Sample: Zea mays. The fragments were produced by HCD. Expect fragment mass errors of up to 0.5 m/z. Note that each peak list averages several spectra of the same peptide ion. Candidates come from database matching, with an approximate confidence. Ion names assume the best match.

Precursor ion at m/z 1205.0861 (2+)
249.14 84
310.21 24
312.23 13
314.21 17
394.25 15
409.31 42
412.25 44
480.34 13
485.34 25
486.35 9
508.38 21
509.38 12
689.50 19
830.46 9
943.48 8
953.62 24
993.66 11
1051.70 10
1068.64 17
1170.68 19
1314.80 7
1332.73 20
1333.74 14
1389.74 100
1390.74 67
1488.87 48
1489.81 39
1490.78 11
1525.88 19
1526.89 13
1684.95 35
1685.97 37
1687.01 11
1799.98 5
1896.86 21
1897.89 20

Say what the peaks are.
689.50 -> y6, 953.62 -> y8, 1068.64 -> y9, 1332.73 -> y11, 1389.74 -> y12, 1488.87 -> y13, 1684.95 -> y15, 1799.98 -> y16, 1896.86 -> y17, 249.14 -> b2, 412.25 -> b3, 1314.80 -> y11-H2O, 394.25 -> b3-H2O, 485.34 -> a4, 1333.74 -> y11 M+1, 1390.74 -> y12 M+1, 1489.81 -> y13 M+1, 1685.97 -> y15 M+1, 1897.89 -> y17 M+1

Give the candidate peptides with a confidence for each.
  TFYTPDPVVGYTDYTFLGQPK (99%)

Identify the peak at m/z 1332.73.
Peak at m/z 1332.73, assigned y11: the last 11 residues (YTDYTFLGQPK), charge 1+.

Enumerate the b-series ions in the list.
b2 and b3.